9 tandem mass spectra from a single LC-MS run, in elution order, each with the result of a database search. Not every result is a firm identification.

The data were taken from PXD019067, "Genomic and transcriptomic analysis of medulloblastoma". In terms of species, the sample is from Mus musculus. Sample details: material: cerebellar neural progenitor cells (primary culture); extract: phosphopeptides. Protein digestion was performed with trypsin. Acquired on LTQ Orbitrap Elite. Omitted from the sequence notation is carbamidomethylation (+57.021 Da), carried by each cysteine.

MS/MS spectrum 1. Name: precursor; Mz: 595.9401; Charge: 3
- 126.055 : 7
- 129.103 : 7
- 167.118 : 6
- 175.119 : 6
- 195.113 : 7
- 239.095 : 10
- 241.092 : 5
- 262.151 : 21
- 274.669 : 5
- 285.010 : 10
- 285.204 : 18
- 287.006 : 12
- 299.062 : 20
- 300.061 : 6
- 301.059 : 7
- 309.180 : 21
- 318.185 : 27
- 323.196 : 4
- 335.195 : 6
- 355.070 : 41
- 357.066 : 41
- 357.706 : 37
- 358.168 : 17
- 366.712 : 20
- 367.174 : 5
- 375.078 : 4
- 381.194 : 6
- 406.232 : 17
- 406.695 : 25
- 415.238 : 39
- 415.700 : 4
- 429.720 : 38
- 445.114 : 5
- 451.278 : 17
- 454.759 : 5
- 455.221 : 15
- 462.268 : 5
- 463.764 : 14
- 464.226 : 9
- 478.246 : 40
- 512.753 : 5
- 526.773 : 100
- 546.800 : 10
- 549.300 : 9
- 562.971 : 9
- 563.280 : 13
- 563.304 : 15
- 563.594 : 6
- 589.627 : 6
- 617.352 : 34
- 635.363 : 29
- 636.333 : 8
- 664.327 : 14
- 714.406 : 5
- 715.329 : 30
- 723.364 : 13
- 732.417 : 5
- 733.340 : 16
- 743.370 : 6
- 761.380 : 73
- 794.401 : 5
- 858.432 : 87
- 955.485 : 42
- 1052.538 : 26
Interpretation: unidentified

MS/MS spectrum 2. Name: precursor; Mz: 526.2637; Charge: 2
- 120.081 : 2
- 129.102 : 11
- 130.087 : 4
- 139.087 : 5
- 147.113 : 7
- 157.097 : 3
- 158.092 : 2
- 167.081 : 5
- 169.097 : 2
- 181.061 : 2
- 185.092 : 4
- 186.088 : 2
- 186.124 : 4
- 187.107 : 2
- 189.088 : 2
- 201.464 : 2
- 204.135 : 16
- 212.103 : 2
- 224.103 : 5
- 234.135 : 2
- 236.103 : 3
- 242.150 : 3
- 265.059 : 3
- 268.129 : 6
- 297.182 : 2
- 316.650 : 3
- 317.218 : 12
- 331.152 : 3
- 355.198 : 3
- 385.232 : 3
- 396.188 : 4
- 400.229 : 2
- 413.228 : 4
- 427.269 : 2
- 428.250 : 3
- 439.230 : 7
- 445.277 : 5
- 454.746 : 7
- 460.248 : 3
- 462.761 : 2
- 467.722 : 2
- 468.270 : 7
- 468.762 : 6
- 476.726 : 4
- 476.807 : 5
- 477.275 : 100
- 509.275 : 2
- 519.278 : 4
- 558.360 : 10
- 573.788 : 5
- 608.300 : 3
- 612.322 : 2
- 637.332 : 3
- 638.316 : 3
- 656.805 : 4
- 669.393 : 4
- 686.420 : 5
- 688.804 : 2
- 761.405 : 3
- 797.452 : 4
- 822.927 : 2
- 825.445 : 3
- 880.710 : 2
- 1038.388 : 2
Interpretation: S(ph)PTQLQLGK, probable; SPT(ph)QLQLGK, unlikely
Same sequence; the site is what is uncertain.
Annotated peaks under the best match: y1-H2O at 129.102 | y1-NH3 at 130.087 | y1 at 147.113 | b2-H3PO4 at 167.081 | y2-H2O at 186.124 | y2-NH3 at 187.107 | y2 at 204.135 | internal QL at 242.150 | b2 at 265.059 | b3-H3PO4 at 268.129 | y3 at 317.218 | y7-H2O++ at 385.232 | b4-H3PO4 at 396.188 | y4-H2O at 427.269 | y4-NH3 at 428.250 | y4 at 445.277 | p-H3PO4++ at 477.275 | b5-H3PO4 at 509.275 | y5 at 558.360 | b6-H3PO4 at 637.332 | y6-NH3 at 669.393 | y6 at 686.420

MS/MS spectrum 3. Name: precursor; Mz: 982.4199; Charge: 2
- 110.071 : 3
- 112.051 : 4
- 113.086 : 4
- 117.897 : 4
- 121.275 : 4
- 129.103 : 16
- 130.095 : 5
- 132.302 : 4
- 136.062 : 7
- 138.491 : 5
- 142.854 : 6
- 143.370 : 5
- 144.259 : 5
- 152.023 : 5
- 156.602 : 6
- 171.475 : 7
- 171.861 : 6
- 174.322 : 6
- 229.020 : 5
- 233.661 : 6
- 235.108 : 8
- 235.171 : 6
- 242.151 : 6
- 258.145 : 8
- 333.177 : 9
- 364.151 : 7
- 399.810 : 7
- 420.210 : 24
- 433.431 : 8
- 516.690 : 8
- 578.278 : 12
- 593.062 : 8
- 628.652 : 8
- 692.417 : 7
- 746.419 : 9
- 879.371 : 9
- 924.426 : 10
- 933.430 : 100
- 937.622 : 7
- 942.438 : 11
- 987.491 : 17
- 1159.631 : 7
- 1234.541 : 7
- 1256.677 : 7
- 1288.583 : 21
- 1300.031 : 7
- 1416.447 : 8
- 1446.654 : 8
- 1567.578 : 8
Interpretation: SFEILRGS(ph)DGEDSASGEK, probable
Annotated peaks: y1-H2O at 129.103 | b2 at 235.108 | y2-H2O at 258.145 | y3 at 333.177 | b3 at 364.151 | y4 at 420.210 | y6 at 578.278 | b6 at 746.419 | y9 at 879.371 | p-H3PO4++ at 933.430 | b9-H3PO4 at 987.491 | b12-H3PO4 at 1288.583 | b14-H3PO4 at 1446.654

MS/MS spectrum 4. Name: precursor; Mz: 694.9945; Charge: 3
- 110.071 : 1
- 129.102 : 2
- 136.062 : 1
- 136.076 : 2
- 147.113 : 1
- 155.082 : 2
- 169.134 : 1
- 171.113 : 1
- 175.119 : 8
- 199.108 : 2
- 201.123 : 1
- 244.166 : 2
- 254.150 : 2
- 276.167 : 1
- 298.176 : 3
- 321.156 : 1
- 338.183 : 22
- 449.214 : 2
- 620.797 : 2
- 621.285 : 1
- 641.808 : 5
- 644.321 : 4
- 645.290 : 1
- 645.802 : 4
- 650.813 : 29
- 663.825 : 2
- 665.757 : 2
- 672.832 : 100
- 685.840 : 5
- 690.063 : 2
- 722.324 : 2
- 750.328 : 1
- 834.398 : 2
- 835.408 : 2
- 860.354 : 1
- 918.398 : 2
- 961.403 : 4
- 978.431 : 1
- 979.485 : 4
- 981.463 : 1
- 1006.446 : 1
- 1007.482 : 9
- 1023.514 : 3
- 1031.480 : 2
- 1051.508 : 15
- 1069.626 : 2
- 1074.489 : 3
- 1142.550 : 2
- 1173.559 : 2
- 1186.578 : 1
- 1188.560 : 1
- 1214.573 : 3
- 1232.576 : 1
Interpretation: RTST(ph)PVILEGAQEETDTR, possible; RTS(ph)TPVILEGAQEETDTR, unlikely; RT(ph)STPVILEGAQEETDTR, unlikely
Same sequence; the site is what is uncertain.
Annotated peaks under the best match: y1 at 175.119 | y2 at 276.167 | y5 at 621.285 | b6 at 722.324 | y6 at 750.328 | b7 at 835.408 | y9 at 1006.446 | b11-NH3 at 1188.560

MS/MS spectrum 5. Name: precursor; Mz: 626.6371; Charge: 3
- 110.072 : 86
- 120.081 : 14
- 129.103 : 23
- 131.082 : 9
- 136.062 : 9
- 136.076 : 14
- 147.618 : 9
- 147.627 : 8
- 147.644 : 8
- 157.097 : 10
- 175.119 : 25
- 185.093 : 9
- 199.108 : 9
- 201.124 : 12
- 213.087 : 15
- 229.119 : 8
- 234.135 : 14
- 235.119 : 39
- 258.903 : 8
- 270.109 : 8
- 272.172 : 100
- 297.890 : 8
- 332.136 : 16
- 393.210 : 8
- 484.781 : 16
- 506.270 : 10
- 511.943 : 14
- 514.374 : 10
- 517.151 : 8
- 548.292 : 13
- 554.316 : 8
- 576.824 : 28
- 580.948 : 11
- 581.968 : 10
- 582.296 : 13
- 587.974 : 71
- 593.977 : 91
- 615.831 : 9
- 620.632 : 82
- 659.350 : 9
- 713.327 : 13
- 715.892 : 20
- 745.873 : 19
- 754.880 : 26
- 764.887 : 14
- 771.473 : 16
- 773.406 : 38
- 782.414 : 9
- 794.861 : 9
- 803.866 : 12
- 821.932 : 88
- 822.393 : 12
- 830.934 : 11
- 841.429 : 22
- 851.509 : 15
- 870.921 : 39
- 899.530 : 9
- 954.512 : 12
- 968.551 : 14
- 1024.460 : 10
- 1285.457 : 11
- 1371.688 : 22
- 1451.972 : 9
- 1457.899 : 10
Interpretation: HPDISYILGTEGRS(ph)PR, confident
Annotated peaks: H immonium at 110.072 | Y immonium at 136.076 | y1 at 175.119 | internal PD-CO at 185.093 | internal IS at 201.124 | internal PD at 213.087 | internal DI at 229.119 | b2 at 235.119 | y2 at 272.172 | b3-H2O at 332.136 | y5-H3PO4 at 554.316 | y15+++ at 580.948 | p-H3PO4+++ at 593.977 | y11-H3PO4++ at 615.831 | p-H2O+++ at 620.632 | y12-H3PO4++ at 659.350 | b6 at 713.327 | y13-H3PO4++ at 715.892 | b14-H3PO4++ at 754.880 | y13++ at 764.887 | y14-H3PO4++ at 773.406 | b14-H2O++ at 794.861 | b14++ at 803.866 | y15-H3PO4++ at 821.932 | y14++ at 822.393 | y8-H3PO4 at 841.429 | y15++ at 870.921 | y9-H3PO4 at 954.512

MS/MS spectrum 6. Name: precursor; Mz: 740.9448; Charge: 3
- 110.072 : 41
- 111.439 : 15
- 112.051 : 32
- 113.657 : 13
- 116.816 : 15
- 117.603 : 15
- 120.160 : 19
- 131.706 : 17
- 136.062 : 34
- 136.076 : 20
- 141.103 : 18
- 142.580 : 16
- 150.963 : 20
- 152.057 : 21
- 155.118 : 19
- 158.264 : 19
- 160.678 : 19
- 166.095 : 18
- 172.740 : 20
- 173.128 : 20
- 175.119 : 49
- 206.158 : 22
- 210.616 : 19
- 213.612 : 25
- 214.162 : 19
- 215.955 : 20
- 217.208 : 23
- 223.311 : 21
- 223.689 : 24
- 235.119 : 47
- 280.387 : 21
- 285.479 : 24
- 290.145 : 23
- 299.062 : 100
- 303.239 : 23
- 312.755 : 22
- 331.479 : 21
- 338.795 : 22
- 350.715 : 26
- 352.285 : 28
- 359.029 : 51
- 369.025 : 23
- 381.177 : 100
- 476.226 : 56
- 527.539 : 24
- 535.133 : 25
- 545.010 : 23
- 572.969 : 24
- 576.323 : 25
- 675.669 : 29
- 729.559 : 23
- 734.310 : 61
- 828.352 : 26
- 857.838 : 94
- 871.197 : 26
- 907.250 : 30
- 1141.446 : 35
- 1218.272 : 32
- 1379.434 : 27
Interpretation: (pyro)-QDS(ph)IPHHSDYDEEEWDR, probable
Annotated peaks: H immonium at 110.072 | Y immonium at 136.076 | y1 at 175.119 | y2 at 290.145 | y3 at 476.226 | y5 at 734.310 | y13++ at 857.838 | y8 at 1141.446

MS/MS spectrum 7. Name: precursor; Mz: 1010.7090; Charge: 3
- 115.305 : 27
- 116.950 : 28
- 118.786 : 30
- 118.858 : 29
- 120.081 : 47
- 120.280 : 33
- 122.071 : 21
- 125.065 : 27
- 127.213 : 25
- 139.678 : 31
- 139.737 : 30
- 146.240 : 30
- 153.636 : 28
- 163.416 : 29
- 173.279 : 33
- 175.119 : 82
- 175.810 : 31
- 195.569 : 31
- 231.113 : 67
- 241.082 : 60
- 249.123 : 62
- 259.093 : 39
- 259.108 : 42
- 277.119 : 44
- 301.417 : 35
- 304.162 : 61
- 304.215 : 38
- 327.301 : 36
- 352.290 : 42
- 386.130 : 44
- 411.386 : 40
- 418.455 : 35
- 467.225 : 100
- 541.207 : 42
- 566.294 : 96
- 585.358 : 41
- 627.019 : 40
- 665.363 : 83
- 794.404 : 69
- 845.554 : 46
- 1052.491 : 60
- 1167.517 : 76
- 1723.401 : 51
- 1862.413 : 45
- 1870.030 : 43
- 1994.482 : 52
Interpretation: EFEEDS(ph)DEKEEEGDDDEEEVVYER, probable
Annotated peaks: F immonium at 120.081 | y1 at 175.119 | a2 at 249.123 | b2-H2O at 259.108 | b2 at 277.119 | y2 at 304.162 | y3 at 467.225 | y4 at 566.294 | y5 at 665.363 | y6 at 794.404 | y8 at 1052.491 | y9 at 1167.517

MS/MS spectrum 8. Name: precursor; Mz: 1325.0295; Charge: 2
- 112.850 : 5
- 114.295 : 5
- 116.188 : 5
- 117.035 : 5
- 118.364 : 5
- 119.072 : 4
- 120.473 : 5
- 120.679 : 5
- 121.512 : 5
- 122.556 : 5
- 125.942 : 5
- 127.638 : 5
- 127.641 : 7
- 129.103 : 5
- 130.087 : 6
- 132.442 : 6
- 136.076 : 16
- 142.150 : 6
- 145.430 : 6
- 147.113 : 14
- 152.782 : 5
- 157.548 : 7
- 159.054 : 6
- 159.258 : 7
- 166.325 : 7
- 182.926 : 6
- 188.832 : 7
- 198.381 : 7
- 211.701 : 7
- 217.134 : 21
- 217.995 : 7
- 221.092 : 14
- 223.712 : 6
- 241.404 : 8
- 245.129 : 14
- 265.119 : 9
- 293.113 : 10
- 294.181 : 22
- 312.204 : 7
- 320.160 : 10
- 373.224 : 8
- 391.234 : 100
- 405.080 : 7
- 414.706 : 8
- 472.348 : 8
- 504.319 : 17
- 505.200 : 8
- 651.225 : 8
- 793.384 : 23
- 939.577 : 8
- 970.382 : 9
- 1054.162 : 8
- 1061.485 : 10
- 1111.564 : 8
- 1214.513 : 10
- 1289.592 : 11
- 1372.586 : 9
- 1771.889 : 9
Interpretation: YGVYEDENYEVES(ph)DDEEIPFK, probable
Annotated peaks: y1-H2O at 129.103 | y1-NH3 at 130.087 | Y immonium at 136.076 | y1 at 147.113 | b2 at 221.092 | y2 at 294.181 | b3 at 320.160 | y3-H2O at 373.224 | y3 at 391.234 | y4 at 504.319 | b8 at 970.382 | y9-H3PO4 at 1061.485 | y11-H3PO4 at 1289.592

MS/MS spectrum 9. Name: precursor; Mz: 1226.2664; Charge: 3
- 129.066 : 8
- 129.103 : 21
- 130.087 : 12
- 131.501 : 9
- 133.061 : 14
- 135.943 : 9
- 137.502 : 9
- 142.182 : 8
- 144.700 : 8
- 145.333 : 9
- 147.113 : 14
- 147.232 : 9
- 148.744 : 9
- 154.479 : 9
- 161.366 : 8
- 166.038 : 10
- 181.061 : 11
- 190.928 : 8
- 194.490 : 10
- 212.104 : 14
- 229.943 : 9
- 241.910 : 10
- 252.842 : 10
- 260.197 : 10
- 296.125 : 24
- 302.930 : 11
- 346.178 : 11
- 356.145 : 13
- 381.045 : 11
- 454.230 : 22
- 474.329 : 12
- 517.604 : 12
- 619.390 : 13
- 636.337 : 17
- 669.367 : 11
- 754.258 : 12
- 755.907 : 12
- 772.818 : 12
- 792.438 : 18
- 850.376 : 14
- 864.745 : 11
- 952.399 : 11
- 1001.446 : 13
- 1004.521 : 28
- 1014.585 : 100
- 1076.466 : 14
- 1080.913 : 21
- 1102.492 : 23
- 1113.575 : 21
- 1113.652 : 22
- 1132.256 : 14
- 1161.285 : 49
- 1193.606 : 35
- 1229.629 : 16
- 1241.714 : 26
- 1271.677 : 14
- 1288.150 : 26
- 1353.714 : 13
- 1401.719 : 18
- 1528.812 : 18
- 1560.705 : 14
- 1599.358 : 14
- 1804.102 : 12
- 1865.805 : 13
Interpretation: T(ph)ASPSPLRPDAPVEKS(ph)PEESTVQVPNLESLTLK, unlikely; TASPS(ph)PLRPDAPVEKS(ph)PEESTVQVPNLESLTLK, unlikely; TAS(ph)PSPLRPDAPVEKS(ph)PEESTVQVPNLESLTLK, unlikely; T(ph)ASPSPLRPDAPVEKSPEES(ph)TVQVPNLESLTLK, unlikely
Same sequence; the site is what is uncertain.
Annotated peaks under the best match: y1-H2O at 129.103 | y1-NH3 at 130.087 | y1 at 147.113 | y2 at 260.197 | internal PEE at 356.145 | internal PNLE at 454.230 | y4 at 474.329 | b7-H3PO4 at 636.337 | b8-H3PO4 at 792.438 | b18-H2O++ at 1001.446 | b10-H3PO4 at 1004.521 | y9 at 1014.585 | b10 at 1102.492 | y10 at 1113.652 | p-H3PO4+++ at 1193.606 | y11 at 1241.714 | b13-H3PO4 at 1271.677 | y23++ at 1288.150 | b15-H3PO4 at 1528.812